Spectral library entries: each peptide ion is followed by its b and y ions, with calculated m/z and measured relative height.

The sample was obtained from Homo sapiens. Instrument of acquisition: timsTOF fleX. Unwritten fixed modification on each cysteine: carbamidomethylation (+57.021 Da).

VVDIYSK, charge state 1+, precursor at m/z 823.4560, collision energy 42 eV
397.2082,8555 "y3"
427.2551,8555 "b4"
510.2922,6665 "y4"
590.3184,10000 "b5"
625.3192,6665 "y5"
677.3505,8442 "b6"

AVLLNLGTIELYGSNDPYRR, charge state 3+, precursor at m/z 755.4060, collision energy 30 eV
284.1969,2561 "b3"
397.2809,9092 "b4"
511.3239,5537 "b5"
620.8071,10000 "y10^2"
624.4079,4792 "b6"
741.8704,7109 "y12^2"
792.3943,5537 "y13^2"
820.4060,2231 "y6"
820.9050,4792 "y14^2"
877.4470,5288 "y15^2"
934.4685,5039 "y16^2"
991.0105,6694 "y17^2"
1047.5526,8267 "y18^2"
1137.6877,3140 "b11"

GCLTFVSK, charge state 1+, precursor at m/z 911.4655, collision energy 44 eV
333.2133,5576 "y3"
432.1911,3442 "b4"
480.2816,7461 "y4"
579.2595,820 "b5"
581.3293,10000 "y5"
678.3279,5493 "b6"
694.4134,7051 "y6"
765.3600,1803 "b7"

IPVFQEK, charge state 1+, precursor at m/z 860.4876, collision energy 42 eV
404.2140,6025 "y3"
551.2824,1410 "y4"
585.3395,7437 "b5"
650.3508,2435 "y5"
714.3821,10000 "b6"
747.4036,7563 "y6"

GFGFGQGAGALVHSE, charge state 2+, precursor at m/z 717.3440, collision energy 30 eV
235.0925,3040 "y2"
262.1186,1440 "b3"
372.1514,3679 "y3"
409.1870,3081 "b4"
466.2085,2639 "b5"
471.2198,3879 "y4"
584.3038,5361 "y5"
594.2671,6401 "b6"
651.2885,2520 "b7"
655.3409,3240 "y6"
712.3624,10000 "y7"
722.3256,4800 "b8"
779.3471,1080 "b9"
783.3995,4160 "y8"
840.4210,8042 "y9"
850.3842,1440 "b10"
963.4683,2000 "b11"
968.4796,2200 "y10"
1025.5011,5801 "y11"
1062.5367,1360 "b12"
1172.5695,2561 "y12"
1199.5956,2040 "b13"
1229.5909,4600 "y13"

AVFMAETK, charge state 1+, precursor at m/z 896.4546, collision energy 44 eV
377.2031,7061 "y3"
448.2402,5884 "y4"
449.2217,924 "b4"
520.2588,6553 "b5"
579.2807,10000 "y5"
649.3014,3530 "b6"
726.3491,4370 "y6"
825.4175,2942 "y7"

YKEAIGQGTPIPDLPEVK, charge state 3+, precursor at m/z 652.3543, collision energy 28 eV
292.1656,3765 "b2"
399.2238,3176 "y7^2"
472.2766,4470 "y4"
474.7429,7412 "b9^2"
504.2922,4587 "y9^2"
523.2693,5293 "b10^2"
579.8113,5586 "b11^2"
585.3607,6353 "y5"
605.3293,3765 "b5"
700.3876,4177 "y6"
790.4094,3293 "b7"
797.4404,10000 "y7"
847.4308,2294 "b8"
910.5244,1765 "y8"
948.4785,5527 "b9"
1007.5771,5293 "y9"
1045.5312,3530 "b10"
1158.6154,3589 "b11"
1165.6464,3176 "y11"

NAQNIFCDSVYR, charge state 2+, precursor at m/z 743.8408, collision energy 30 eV
314.1459,4277 "b3"
338.1823,6118 "y2"
524.2827,4670 "y4"
541.2729,2896 "b5"
639.3097,1974 "y5"
688.3413,3223 "b6"
799.3403,5986 "y6"
848.3719,4343 "b7"
946.4088,10000 "y7"
963.3989,4407 "b8"
1059.4928,3289 "y8"
1173.5358,6709 "y9"
1301.5942,1514 "y10"

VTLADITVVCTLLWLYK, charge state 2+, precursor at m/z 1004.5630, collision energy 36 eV
385.2445,5107 "b4"
423.2602,7129 "y3"
500.2715,10000 "b5"
609.3395,3191 "y4"
613.3555,8403 "b6"
714.4033,7871 "b7"
722.4236,6489 "y5"
813.4716,7871 "b8"
912.5400,5747 "b9"
936.5553,958 "y7"
1096.5859,5957 "y8"
1173.6184,4043 "b11"
1195.6544,2340 "y9"
1286.7024,2659 "b12"
1294.7228,2234 "y10"
1395.7705,4468 "y11"
1399.7865,7764 "b13"
1508.8545,4893 "y12"
1585.8658,5640 "b14"

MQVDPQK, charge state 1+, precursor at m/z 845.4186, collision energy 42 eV
260.1064,919 "b2"
275.1714,6226 "y2"
372.2242,10000 "y3"
474.2017,6021 "b4"
487.2511,8267 "y4"
586.3195,5610 "y5"
699.3130,6528 "b6"

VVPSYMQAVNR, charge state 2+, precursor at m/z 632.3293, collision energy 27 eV
459.2674,6001 "y4"
587.3260,5669 "y5"
718.3665,5498 "y6"
876.4284,4500 "b8"
881.4298,3584 "y7"
968.4619,10000 "y8"
1065.5146,8916 "y9"

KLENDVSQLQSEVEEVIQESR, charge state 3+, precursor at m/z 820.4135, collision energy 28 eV
371.2289,5679 "b3"
391.1936,4971 "y3"
495.2485,4202 "y8^2"
514.2745,4734 "b9^2"
519.2521,1656 "y4"
578.3038,4023 "b10^2"
600.2988,1538 "b5"
621.8199,5737 "b11^2"
632.3362,5503 "y5"
686.3412,7100 "b12^2"
699.3672,5444 "b6"
716.8494,3906 "y12^2"
731.4046,1479 "y6"
735.8754,3196 "b13^2"
773.3914,9053 "y13^2"
786.3992,1775 "b7"
800.3967,5620 "b14^2"
860.4472,2367 "y7"
864.9180,10000 "b15^2"
914.4521,3669 "b16^2"
914.4578,5679 "b8"
970.9942,2959 "b17^2"
989.4898,4202 "y8"
1027.5419,4202 "b9"
1035.0234,4734 "b18^2"
1088.5582,2367 "y9"
1099.5448,2959 "b19^2"
1143.0608,2012 "b20^2"
1155.6005,533 "b10"
1217.6008,3728 "y10"
1304.6328,3728 "y11"
1470.7434,533 "b13"